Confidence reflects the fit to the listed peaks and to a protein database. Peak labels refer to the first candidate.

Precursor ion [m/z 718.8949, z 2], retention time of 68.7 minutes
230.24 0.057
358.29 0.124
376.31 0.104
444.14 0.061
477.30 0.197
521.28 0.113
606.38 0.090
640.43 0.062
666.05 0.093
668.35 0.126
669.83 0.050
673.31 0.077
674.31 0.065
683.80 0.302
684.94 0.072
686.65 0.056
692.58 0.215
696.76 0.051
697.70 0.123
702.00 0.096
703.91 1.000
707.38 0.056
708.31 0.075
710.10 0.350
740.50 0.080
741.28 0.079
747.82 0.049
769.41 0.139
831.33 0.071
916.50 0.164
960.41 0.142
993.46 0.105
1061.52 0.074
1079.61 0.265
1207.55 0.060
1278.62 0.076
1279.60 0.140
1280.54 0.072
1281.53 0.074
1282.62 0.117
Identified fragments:
358.29 → b1 or y1-H2O
376.31 → y1
477.30 → y2
521.28 → b2
606.38 → y3
640.43 → a3
668.35 → b3
710.10 → p-H2O 2+
769.41 → y4
831.33 → b4
916.50 → y5
960.41 → b5
1079.61 → y6
Assignment: (tmt)-QYFYETK(tmt)
Match confidence: very high
Formula: C63[13C]8H103N11[15N]2O18
Theoretical neutral mass: 1435.7753 Da
Mass error: -0.0 ppm
Explained intensity: 37%
Bonds covered: 6 of 6

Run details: Biological source: Mus musculus. Digestion of the proteins employed trypsin. The experiment used CID for fragmentation. Low-resolution MS/MS; allow 0.5 m/z on fragment masses.